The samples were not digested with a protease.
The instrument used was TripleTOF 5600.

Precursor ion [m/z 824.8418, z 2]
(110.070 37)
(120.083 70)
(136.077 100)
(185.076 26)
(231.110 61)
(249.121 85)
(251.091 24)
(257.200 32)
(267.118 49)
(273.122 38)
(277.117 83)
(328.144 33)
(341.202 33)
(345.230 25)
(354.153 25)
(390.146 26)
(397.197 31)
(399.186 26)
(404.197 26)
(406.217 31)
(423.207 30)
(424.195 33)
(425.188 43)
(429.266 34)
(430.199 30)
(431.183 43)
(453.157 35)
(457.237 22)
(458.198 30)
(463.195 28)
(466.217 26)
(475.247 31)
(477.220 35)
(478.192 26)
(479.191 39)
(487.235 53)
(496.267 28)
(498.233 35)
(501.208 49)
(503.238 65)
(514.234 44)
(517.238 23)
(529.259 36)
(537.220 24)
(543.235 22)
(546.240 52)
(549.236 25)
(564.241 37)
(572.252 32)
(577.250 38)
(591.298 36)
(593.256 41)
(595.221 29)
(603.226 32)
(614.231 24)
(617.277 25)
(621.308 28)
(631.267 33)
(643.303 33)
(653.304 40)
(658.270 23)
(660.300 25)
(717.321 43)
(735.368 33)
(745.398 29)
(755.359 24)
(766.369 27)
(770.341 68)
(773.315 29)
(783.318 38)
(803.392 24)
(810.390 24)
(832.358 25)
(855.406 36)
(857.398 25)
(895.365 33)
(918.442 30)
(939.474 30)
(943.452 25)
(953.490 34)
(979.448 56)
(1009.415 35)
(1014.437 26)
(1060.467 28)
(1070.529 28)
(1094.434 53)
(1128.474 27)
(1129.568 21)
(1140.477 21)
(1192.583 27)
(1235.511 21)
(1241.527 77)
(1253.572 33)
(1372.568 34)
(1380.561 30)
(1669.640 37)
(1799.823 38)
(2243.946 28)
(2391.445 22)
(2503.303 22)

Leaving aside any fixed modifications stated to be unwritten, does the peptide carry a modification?
The answer is no.

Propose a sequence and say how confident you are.
1. EFMFDFDGDEIFH (0.99)

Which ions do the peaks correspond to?
660.300 → y5
717.321 → y6
832.358 → y7
979.448 → y8
1094.434 → y9
1241.527 → y10
1372.568 → y11
277.117 → b2
390.146 → b3-H2O
537.220 → b4-H2O
249.121 → a2
110.070 → H immonium
120.083 → F immonium